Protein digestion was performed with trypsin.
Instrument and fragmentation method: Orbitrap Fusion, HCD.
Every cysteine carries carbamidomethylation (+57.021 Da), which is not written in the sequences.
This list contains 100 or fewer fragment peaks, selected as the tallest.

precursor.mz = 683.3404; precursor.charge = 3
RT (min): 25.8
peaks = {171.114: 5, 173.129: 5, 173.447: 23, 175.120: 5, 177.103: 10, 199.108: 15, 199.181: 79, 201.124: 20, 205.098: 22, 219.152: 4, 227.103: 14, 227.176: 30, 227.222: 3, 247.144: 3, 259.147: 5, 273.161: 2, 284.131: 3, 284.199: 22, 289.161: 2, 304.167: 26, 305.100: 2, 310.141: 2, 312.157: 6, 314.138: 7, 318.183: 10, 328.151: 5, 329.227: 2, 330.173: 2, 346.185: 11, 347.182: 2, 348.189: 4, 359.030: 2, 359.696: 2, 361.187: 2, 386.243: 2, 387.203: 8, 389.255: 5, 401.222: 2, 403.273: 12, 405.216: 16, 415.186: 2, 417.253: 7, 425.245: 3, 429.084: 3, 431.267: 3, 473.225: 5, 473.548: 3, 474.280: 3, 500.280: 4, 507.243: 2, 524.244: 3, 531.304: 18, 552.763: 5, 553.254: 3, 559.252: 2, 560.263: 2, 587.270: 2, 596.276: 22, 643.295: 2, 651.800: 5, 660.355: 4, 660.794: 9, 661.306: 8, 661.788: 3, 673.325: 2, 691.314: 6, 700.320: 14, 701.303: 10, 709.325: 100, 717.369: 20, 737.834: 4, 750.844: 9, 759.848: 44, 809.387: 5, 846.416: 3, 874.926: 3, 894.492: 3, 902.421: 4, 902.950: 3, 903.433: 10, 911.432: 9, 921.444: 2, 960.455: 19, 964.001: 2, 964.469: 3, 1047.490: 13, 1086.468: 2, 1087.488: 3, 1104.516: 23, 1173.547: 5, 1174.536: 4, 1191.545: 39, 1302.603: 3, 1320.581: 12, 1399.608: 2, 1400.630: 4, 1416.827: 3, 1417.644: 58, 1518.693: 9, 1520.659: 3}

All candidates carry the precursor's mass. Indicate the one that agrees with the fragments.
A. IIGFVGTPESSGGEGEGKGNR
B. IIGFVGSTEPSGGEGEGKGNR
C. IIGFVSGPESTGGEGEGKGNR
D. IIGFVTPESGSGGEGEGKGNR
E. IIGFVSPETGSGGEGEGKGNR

D
b and y ions matched to peaks: 19 for A, 19 for B, 17 for C, 27 for D and 21 for E.

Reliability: 99%
Annotation: 171.114 internal IG; 173.129 internal VT-CO; 175.120 y1; 177.103 internal GF-CO; 199.108 internal TP; 199.181 a2; 201.124 internal VT; 205.098 internal GF; 219.152 internal FV-CO; 227.103 internal PE; 227.176 b2; 247.144 internal FV; 284.199 b3; 289.161 y2; 304.167 internal GFV; 310.141 internal TPE-H2O; 314.138 internal PES; 318.183 internal IGF; 328.151 internal TPE; 346.185 y3; 403.273 a4; 405.216 internal GFVT; 415.186 internal TPES; 417.253 internal IGFV; 431.267 b4; 474.280 y4; 524.244 y11++; 531.304 y5; 552.763 y12++; 587.270 y13-H2O++; 596.276 y13++; 651.800 y14-H2O++; 660.355 y6; 660.794 y14++; 700.320 y15-H2O++; 709.325 y15++; 717.369 y7; 750.844 y16-H2O++; 759.848 y16++; 809.387 y17++; 846.416 y8; 902.421 y19-H2O++; 903.433 y9; 911.432 y19++; 960.455 y10; 1047.490 y11; 1087.488 y12-NH3; 1104.516 y12; 1173.547 y13-H2O; 1174.536 y13-NH3; 1191.545 y13; 1320.581 y14; 1399.608 y15-H2O; 1400.630 y15-NH3; 1417.644 y15; 1518.693 y16